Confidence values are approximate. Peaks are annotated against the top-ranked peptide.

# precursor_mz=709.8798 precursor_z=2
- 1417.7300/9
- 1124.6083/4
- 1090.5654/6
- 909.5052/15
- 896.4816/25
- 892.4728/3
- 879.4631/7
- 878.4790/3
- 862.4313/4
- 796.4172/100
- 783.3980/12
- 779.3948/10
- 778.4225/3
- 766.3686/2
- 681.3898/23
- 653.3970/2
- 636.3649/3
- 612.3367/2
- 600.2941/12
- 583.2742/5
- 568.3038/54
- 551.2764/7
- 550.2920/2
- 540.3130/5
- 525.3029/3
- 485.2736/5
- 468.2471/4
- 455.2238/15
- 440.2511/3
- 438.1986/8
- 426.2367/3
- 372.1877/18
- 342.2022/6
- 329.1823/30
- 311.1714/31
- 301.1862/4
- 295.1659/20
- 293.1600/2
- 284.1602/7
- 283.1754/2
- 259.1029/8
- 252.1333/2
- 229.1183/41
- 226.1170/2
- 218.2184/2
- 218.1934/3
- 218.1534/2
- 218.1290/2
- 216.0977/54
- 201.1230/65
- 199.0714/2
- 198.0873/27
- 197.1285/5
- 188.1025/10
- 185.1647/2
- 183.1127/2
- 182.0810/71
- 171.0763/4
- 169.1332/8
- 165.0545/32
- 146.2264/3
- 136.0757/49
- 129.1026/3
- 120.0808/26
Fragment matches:
182.0810 y1
295.1659 y2
636.3649 y5
1090.5654 y10
216.0977 b2
329.1823 b3
426.2367 b4
525.3029 b5
612.3367 b6
783.3980 b8
896.4816 b9
1124.6083 b11
198.0873 b2-18
199.0714 b2-17
311.1714 b3-18
766.3686 b8-17
878.4790 b9-18
879.4631 b9-17
188.1025 a2
301.1862 a3
169.1332 int PV-28
197.1285 int PV
201.1230 int ID-28
229.1183 int ID
259.1029 int SGN
284.1602 int PVS
342.2022 int LID
372.1877 int SGNL
455.2238 int PVSGN
136.0757 Imm-Y
What it could be:
#1 NTLPVSGNLIDLY 99%
Mods: none | Calculated mass: 1417.7453 Da | Explained intensity: 60% | Bonds covered: 9 of 12 | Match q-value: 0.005 | Species: Homo sapiens | Order taken from the database: N1-T2, G7-N8, I10-D11

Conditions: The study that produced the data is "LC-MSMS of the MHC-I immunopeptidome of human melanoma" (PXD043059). The sample originates from Homo sapiens. Sample details: extract: MHC class I immunoprecipitated peptides. There was no protease digestion in this experiment. Spectra were acquired on orbitrap.